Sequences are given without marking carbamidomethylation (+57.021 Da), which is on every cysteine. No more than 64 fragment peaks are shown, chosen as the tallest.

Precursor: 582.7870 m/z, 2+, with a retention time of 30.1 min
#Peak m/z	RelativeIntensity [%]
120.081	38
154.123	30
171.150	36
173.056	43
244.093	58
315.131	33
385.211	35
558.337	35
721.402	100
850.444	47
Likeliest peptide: (carb)-EAAEYIAQAR, 0.90
Elemental formula: C49H77N15O18; Precursor mass error: +2.0 ppm; Bonds covered: 5 of 9; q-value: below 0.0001; Protein match: Peroxisomal biogenesis factor 3 (Pex3, Q9QXY9); Location: 44-53; Taxon: Mus musculus; Measured neutral mass: 1163.559 Da; Stretches of unproven order: I6-R10
Ions assigned:
173.06: b1
244.09: b2
315.13: b3
558.34: y5
721.40: y6
850.44: y7

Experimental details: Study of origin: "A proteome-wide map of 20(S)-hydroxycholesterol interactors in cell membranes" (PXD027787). The sample comes from Mus musculus. The sample: strain: NIH3T3; material: cell lysate; extract: biotinylated 20(S)-hydroxycholesterol probe pulldown. For digestion, trypsin was used. How were the ions fragmented? By HCD.